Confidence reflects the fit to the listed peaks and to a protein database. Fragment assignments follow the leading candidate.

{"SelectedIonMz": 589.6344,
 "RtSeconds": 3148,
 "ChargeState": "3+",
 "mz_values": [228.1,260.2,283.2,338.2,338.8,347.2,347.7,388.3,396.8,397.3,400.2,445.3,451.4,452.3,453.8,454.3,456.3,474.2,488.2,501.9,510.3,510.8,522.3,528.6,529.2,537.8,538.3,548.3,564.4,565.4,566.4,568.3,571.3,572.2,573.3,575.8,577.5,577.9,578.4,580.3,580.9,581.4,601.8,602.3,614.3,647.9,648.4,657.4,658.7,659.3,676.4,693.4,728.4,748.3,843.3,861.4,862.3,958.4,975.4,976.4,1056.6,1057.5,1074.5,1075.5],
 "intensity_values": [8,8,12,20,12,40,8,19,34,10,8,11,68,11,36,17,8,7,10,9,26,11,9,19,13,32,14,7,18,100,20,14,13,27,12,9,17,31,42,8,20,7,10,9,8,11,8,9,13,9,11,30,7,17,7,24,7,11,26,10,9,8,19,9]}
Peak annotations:
451.4: y(1)
565.4: y(2)
283.2: y(2)^2+
693.4: y(3)
347.2: y(3)^2+
396.8: y(4)^2+
453.8: y(5)^2+
510.3: y(6)^2+
647.9: y(8)^2+
748.3: b(6)
861.4: b(7)
975.4: b(8)
488.2: b(8)^2+
1074.5: b(9)
537.8: b(9)^2+
601.8: b(10)^2+
658.7: b(11)^2+
548.3: y(2)-NH3
676.4: y(3)-NH3
843.3: b(7)-H2O
445.3: a(4)
452.3: y(1) M+1
566.4: y(2) M+1
862.3: b(7) M+1
976.4: b(8) M+1
1075.5: b(9) M+1
Possible peptides:
  EVDEQM(ox)LNVQNK(tmtpro), probability 99%
Mods: oxidation on M6 and a TMTpro tag on K12
Mass error: -1.5 ppm
Intensity explained: 55%
Precursor neutral mass: 1765.881 Da

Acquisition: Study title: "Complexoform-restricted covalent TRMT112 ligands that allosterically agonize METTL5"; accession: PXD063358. The origin of the sample is Homo sapiens. Conditions of this sample: strain: Ramos; material: cells; extract: streptavidin enrichment of probe-labelled proteins (protein-directed ABPP); method: TMT multiplex, MS3, Orbitrap; multiplexed conditions: DMSO or competitors FWG-1A, FWG-1B, FWG-2A, FWG-2B (50 µM, 3 h) followed by alkyne probes FWG-3A, FWG-3B, FWG-4A, FWG-4B (10 µM, 1 h); fraction: 03. The digest was prepared with trypsin. For these spectra the fragmentation method was CID. Fragments were measured at unit resolution, so match them within 0.5 m/z.